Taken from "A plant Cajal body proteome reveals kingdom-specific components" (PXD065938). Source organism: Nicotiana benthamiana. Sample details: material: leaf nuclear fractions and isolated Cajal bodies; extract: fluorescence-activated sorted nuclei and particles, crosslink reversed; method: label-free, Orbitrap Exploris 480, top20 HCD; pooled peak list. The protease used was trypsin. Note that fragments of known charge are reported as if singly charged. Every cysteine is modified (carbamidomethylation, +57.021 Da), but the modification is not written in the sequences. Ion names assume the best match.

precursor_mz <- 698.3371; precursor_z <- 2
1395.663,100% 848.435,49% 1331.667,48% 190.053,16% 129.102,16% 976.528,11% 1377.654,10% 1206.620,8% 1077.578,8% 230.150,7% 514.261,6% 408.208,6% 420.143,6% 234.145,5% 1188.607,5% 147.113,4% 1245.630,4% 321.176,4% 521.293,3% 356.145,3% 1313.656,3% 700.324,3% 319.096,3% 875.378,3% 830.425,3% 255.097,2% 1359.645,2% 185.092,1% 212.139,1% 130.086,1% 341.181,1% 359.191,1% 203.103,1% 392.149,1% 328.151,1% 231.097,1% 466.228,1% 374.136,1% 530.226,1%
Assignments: 129.102 (y1-H2O), 130.086 (y1-NH3), 147.113 (y1), 190.053 (b1), 234.145 (y2), 255.097 (b2-CH4SO), 319.096 (b2), 321.176 (y3), 328.151 (PTE internal), 341.181 (ETK-H2O internal), 356.145 (b3-CH4SO), 359.191 (ETK internal), 392.149 (a3), 408.208 (y4), 420.143 (b3), 521.293 (y5), 530.226 (b4-H2O), 830.425 (y8-H2O), 848.435 (y8), 875.378 (b7), 976.528 (y9), 1077.578 (y10), 1188.607 (y11-H2O), 1206.620 (y11), 1395.663 (prec)
Best candidate: [Acetyl]-M[Oxidation]ETKPTEISSSK
Match probability: 99%
Formula: C57H98N14O24S
Calculated monoisotopic mass: 1394.6599 Da
Precursor error: -0.2 ppm
Explained intensity: 74%
Cleavages seen: 9 of 11
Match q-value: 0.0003
Precursor neutral mass: 1394.660 Da